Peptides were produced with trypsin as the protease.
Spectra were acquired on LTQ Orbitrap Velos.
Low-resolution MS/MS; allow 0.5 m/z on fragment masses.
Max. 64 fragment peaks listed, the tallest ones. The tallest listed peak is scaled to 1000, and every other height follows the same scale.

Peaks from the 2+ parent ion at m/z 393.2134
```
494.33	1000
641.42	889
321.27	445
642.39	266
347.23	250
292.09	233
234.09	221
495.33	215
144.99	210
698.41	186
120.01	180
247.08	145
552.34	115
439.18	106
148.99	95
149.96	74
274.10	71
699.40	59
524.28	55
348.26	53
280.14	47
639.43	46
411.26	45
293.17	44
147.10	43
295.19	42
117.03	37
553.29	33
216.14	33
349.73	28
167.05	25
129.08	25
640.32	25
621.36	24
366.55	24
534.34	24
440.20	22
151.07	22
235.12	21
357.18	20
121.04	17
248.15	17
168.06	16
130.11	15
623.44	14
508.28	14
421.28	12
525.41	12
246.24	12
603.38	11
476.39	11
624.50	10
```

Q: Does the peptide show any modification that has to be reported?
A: No, none to report.

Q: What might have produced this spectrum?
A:
  SGFFISK (99%)

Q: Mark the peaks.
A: 147.10 = y1 +K | 234.09 = y2 +S | 347.23 = y3 +I | 494.33 = y4 +F | 641.42 = y5 +F | 321.27 = y5^2 | 698.41 = y6 +G | 349.73 = y6^2 | 144.99 = b2 +SG | 292.09 = b3 +F | 439.18 = b4 +F | 552.34 = b5 +I | 639.43 = b6 +S | 129.08 = y1-18 | 216.14 = y2-18 | 274.10 = b3-18 | 534.34 = b5-18 | 621.36 = b6-18 | 117.03 = a2 | 411.26 = a4 | 524.28 = a5 | 120.01 = imm. F | 440.20 = b4 13C | 495.33 = y4 13C | 553.29 = b5 13C | 640.32 = b6 13C | 642.39 = y5 13C | 699.40 = y6 13C

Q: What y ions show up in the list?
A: y1, y2, y3, y4, y5 and y6.